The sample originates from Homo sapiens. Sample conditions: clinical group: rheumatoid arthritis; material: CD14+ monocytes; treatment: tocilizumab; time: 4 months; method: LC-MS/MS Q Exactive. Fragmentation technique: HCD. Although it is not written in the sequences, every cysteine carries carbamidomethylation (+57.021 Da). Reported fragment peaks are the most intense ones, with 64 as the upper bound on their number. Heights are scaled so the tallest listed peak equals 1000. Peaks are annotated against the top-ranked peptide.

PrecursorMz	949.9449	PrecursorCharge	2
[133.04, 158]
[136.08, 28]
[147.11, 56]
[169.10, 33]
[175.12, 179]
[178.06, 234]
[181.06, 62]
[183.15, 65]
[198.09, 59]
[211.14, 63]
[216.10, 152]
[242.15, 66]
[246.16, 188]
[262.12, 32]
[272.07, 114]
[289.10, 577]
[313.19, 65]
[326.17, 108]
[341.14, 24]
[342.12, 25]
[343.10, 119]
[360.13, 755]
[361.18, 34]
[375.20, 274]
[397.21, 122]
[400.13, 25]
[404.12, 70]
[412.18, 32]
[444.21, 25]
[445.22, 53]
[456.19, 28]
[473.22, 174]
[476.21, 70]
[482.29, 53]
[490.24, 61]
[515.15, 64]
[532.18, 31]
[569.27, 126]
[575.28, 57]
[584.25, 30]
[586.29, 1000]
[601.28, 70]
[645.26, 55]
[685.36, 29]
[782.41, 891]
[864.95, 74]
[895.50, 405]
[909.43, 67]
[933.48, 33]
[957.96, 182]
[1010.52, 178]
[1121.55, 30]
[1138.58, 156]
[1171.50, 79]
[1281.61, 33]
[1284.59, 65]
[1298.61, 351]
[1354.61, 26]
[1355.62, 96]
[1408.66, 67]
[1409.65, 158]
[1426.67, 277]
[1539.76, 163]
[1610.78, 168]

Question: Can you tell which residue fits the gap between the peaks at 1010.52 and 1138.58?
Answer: Delta = 128.06; match: glutamine (Q) (residue mass 128.06).

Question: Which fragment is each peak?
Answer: y1 +R at 175.12, y2 +A at 246.16, y5 +PNE at 586.29, y6 +V at 685.36, y7 +P at 782.41, y8 +L at 895.50, y9 +D at 1010.52, y10 +Q at 1138.58, y11 +C at 1298.61, y12 +Q at 1426.67, y13 +L at 1539.76, y14 +A at 1610.78, b2 +CQ at 289.10, b3 +A at 360.13, b4 +L at 473.22, b5 +Q at 601.28, y5-NH3 at 569.27, y10-NH3 at 1121.55, y12-H2O at 1408.66, y12-NH3 at 1409.65, b2-NH3 at 272.07, b3-H2O at 342.12, b3-NH3 at 343.10, b4-NH3 at 456.19, b5-NH3 at 584.25, a1 at 133.04, a4 at 445.22, LP-CO internal at 183.15, LP internal at 211.14, LQ internal at 242.15, QAL internal at 313.19, DLP internal at 326.17, PNE internal at 341.14, CQD internal at 404.12, PNEA internal at 412.18, QCQD internal at 532.18

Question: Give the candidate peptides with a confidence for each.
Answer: CQALQCQDLPVPNEAR - almost certain, 99%

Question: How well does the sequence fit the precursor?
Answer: The calculated m/z comes out at 949.9460, for an error of -1.2 ppm.

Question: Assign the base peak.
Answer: The peak at m/z 586.29 comes from y5, that is, the last 5 residues (PNEAR), charge 1+.

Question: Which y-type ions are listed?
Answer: y1, y2, y5, y6, y7, y8, y9, y10, y11, y12, y13 and y14.